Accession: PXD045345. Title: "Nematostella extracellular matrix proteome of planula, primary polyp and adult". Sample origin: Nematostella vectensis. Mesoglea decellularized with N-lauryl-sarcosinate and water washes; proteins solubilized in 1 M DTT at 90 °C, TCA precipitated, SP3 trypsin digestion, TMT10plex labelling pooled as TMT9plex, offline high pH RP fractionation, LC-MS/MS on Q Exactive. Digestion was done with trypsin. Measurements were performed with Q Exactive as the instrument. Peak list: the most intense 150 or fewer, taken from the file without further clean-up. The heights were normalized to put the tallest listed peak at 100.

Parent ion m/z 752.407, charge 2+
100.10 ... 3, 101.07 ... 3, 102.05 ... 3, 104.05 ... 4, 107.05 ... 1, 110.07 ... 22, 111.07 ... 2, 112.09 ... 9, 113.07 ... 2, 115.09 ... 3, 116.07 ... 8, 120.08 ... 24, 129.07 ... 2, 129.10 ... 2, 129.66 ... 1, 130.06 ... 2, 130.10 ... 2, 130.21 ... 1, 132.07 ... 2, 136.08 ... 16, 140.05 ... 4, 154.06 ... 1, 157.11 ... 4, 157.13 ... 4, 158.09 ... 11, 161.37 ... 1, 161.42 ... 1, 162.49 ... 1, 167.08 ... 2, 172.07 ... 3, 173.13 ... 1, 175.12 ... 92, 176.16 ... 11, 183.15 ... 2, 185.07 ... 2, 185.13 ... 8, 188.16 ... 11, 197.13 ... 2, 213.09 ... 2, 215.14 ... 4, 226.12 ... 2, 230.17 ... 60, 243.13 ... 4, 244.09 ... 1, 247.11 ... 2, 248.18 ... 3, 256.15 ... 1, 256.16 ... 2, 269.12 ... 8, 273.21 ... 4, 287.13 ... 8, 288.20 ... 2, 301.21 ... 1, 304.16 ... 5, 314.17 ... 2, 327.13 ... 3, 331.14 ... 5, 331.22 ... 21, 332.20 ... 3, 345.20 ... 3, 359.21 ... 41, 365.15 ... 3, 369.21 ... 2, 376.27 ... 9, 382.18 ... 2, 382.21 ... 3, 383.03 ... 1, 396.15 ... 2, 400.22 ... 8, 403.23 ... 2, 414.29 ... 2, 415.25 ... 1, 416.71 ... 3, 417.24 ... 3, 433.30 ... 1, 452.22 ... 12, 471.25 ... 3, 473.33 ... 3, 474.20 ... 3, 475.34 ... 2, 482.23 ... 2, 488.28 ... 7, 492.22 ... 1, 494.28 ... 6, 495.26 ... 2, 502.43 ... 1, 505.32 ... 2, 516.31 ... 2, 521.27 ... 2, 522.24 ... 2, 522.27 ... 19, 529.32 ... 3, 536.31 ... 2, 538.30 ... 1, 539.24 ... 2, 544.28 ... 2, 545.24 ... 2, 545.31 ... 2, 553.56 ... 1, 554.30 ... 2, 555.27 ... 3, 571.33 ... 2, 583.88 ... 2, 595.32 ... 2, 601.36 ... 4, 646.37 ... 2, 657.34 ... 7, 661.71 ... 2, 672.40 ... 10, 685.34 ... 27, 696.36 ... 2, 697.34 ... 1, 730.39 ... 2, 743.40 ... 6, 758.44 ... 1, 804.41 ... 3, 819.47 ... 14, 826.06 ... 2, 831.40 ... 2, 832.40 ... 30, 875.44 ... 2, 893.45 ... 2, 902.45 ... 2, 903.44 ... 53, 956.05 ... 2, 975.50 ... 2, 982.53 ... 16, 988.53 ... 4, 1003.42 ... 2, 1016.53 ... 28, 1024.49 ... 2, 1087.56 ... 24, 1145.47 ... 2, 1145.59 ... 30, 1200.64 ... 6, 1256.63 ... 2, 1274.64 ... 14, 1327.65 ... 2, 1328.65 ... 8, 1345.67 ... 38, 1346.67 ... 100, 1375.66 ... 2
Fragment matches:
y_1 175.12
y_2 304.16
y_3 417.24
y_4 488.28
y_5 601.36
y_6 672.40
y_7 819.47
y_8 982.53
y_9 1145.59
b_1 359.21
b_2 522.27
b_3 685.34
b_4 832.40
b_5 903.44
b_6 1016.53
b_7 1087.56
b_8 1200.64
y_1-H2O 157.11
y_1-NH3 158.09
y_2-NH3 287.13
y_3-NH3 400.22
y_4-NH3 471.25
a_1 331.22
a_2 494.28
a_3 657.34
a_4 804.41
a_5 875.44
a_6 988.53
parent-H2O++ 743.40
int(AL-CO) 157.13
int(AL) 185.13
int(LE-CO) 215.14
int(LE) 243.13
int(ALA) 256.16
int(ALE) 314.17
int(YY) 327.13
int(FAL) 332.20
int(YFA) 382.18
int(FALA) 403.23
int(YYF) 474.20
int(YFAL) 495.26
int(YYFA) 545.24
imm E 102.05
imm R-NH3 112.09
imm F 120.08
imm Y 136.08
cleaved tag 230.17
What it could be: {"[+229.1629]-EYYFALALER": "99%"}
Calculated monoisotopic mass: 1502.7972 Da
Backbone bonds with an ion: 9 of 9
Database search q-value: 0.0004
Protein match: Succinate--CoA ligase [ADP-forming] subunit beta, mitochondrial (NEMVEDRAFT_v1g208385, A7S8F2)
Taxon: Nematostella vectensis
Precursor neutral mass: 1502.799 Da
Order not shown by the fragments: none